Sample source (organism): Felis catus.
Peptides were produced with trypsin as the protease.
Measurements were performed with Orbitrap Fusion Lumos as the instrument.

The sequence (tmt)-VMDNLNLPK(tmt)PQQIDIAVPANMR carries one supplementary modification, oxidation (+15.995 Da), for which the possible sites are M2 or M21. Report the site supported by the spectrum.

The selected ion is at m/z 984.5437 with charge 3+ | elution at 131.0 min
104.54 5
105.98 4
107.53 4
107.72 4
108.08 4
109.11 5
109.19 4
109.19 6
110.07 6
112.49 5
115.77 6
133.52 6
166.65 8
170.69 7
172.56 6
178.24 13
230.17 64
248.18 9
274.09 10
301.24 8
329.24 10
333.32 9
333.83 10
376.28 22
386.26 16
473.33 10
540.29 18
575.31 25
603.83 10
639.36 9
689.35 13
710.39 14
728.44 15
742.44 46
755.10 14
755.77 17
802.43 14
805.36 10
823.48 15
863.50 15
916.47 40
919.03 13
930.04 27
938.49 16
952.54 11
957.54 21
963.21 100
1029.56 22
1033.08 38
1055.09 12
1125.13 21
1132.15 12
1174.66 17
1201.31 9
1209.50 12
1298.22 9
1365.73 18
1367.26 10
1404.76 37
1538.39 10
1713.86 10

Ion(s) b(9)++ at 742.44, b(6)+ at 916.47 and b(14)++ at 1033.08: match for M21, no match for M2. (tmt)-VMDNLNLPK(tmt)PQQIDIAVPANM(ox)R, modified at M21.

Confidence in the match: 0.99
Fragment matches: 1132.15 [y(18)++], 329.24 [b(1)+], 575.31 [b(3)+], 689.35 [b(4)+], 802.43 [b(5)+], 916.47 [b(6)+], 1029.56 [b(7)+], 742.44 [b(9)++], 919.03 [b(12)++], 1033.08 [b(14)++], 1125.13 [b(16)++], 1174.66 [b(17)++], 540.29 [y(5)-CH4SO+], 639.36 [y(6)-CH4SO+], 710.39 [y(7)-CH4SO+], 823.48 [y(8)-CH4SO+], 1404.76 [y(13)-CH4SO+], 301.24 [a(1)+], 963.21 [parent-CH4SO+++], 230.17 [tag ion]